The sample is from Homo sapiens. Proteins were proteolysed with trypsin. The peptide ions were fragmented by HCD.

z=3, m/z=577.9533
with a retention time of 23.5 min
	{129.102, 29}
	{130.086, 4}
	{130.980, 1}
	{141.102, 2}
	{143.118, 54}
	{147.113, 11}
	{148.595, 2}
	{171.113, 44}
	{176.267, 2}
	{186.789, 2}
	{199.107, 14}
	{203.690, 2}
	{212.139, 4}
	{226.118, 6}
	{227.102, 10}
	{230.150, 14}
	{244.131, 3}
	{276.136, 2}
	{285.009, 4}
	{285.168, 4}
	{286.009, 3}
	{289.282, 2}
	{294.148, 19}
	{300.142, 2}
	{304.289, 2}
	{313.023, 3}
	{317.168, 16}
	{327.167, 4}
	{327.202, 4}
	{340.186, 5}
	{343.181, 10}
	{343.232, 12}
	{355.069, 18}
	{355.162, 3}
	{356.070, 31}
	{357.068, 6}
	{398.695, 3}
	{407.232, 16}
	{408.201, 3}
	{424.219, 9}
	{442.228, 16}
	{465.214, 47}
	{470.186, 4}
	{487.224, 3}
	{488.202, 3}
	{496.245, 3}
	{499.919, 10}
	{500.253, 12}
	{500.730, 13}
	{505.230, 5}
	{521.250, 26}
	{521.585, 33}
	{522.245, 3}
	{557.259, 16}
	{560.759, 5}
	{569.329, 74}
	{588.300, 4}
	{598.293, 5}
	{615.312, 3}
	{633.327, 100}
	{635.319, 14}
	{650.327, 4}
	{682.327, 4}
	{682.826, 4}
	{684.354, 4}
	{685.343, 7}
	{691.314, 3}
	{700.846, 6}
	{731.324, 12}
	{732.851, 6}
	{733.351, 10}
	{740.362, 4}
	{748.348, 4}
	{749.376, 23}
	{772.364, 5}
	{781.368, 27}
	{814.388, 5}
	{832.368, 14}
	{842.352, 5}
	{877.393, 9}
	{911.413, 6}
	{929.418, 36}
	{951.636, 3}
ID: VAPTKDDKEDPELM(ox)K
Probability correct: 99%
Elemental formula: C73H122N18O28S
Intensity explained: 64%
Cleavages seen: 10 of 14
Protein's organism: Homo sapiens
Neutral mass: 1730.838 Da
Marked peaks: 129.102: y1-H2O; 130.086: y1-NH3; 143.118: a2; 147.113: y1; 171.113: b2; 230.150: y2-CH4SO; 276.136: y2-H2O; 285.168: y5-CH4SO++; 294.148: y2; 317.168: y5++; 327.202: internal-PTK; 340.186: internal-PEL; 343.232: y3-CH4SO; 407.232: y3; 442.228: internal-PTKD; 487.224: internal-PELM(ox); 488.202: internal-DDKE; 521.250: y13+++; 521.585: y13+++ isotope; 557.259: internal-PTKDD; 560.759: y9++; 569.329: y5-CH4SO; 615.312: y5-H2O; 633.327: y5; 650.327: y11-CH4SO++; 682.327: y11++; 682.826: y11++ isotope; 684.354: y6-CH4SO; 700.846: y12-CH4SO++; 731.324: y6-NH3; 732.851: y12++; 733.351: y12++ isotope; 748.348: y6; 749.376: y13-CH4SO++; 772.364: y13-H2O++; 781.368: y13++; 877.393: y7